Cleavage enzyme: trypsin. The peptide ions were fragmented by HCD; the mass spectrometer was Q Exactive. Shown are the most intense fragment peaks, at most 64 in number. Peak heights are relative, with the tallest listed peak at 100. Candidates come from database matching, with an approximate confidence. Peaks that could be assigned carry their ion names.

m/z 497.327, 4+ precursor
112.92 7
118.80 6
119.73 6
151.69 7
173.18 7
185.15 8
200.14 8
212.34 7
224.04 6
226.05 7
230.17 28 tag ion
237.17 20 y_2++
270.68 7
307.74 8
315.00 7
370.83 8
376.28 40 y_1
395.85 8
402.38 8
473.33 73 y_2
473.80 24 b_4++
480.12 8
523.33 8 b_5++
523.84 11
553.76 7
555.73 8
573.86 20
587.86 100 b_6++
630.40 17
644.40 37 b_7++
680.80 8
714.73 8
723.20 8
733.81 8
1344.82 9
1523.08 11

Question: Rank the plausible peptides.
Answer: [TMT6plex]-LMDK[TMT6plex]VELLLPK[TMT6plex]
Confidence: 0.99